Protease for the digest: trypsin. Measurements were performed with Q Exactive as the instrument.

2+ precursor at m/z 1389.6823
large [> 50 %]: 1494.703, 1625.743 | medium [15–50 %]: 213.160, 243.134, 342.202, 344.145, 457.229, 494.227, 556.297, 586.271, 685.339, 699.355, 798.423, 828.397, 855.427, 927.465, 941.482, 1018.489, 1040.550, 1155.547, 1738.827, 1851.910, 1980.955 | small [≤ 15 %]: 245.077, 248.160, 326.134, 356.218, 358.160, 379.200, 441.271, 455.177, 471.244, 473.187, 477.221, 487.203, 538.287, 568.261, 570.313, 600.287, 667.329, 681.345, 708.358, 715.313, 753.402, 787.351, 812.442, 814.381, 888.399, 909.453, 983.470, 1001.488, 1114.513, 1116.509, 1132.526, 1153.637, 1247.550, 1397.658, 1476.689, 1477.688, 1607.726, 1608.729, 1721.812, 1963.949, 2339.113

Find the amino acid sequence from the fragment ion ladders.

For the precursor at m/z 1389.6823 in charge state 2+, the neutral mass is 2777.350 Da.

From a start of water plus a proton (19.018), the y ions read from the C-terminal end:
y2 248.160: +229.142 = perhaps K + T (order unknown)
y3 379.200: +131.040 = M
y4 494.227: +115.027 = D
y6 708.358: +214.131 = perhaps L/I + T (order unknown)
y7 855.427: +147.069 = F
y8 1018.489: +163.062 = Y
y9 1155.547: +137.058 = H
y11 1397.658: +242.111 = perhaps E + L/I, or N + Q (order unknown)
y12 1494.703: +97.045 = P
y13 1625.743: +131.040 = M
y14 1738.827: +113.084 = L/I
y15 1851.910: +113.083 = L/I
y16 1980.955: +129.045 = E
Difference between MH+ and the last y ion: 797.40 = a gap (residues unknown)

In the b series, reading runs from the N-terminus and begins at a proton (1.007):
b2 213.160: +212.153 = perhaps L/I + V (order unknown)
b3 342.202: +129.042 = E
b4 441.271: +99.069 = V
b5 556.297: +115.026 = D
b6 685.339: +129.042 = E
b7 798.423: +113.084 = L/I
b8 927.465: +129.042 = E
b9 1040.550: +113.085 = L/I
b10 1153.637: +113.087 = L/I

Together the steps give {212.153}EVDELELLMP{242.111}HYF{214.131}DM{229.142}, with each open stretch written as its mass. L stands for leucine or isoleucine, which have the same mass.

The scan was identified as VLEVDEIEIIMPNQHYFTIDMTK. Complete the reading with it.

The gap of 212.153 is VL, calculated 212.152.
The gap of 242.111 is NQ, calculated 242.102.
The gap of 214.131 is TI, calculated 214.132.
The gap of 229.142 is TK, calculated 229.143.
Its calculated mass is 2777.366 Da, and the precursor gives 2777.350.

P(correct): 90%
Marked peaks:
- b2, 213.160
- int. LE, 243.134
- int. DE, 245.077
- y2, 248.160
- int. EVD-18, 326.134
- b3, 342.202
- int. EVD, 344.145
- int. IEI, 356.218
- int. DEI, 358.160
- y3, 379.200
- b4, 441.271
- int. LEVD, 457.229
- int. EVDE, 473.187
- int. PNQH, 477.221
- int. DEIE, 487.203
- y4, 494.227
- b5-18, 538.287
- b5, 556.297
- b6-18, 667.329
- b6, 685.339
- y6, 708.358
- int. PNQHYF, 787.351
- b7, 798.423
- y7, 855.427
- b8-18, 909.453
- b8, 927.465
- y8, 1018.489
- b9, 1040.550
- b10, 1153.637
- y9, 1155.547
- y11, 1397.658
- y12-18, 1476.689
- y12-17, 1477.688
- y12, 1494.703
- y13-18, 1607.726
- y13-17, 1608.729
- y13, 1625.743
- y14-17, 1721.812
- y14, 1738.827
- y15, 1851.910
- y16, 1980.955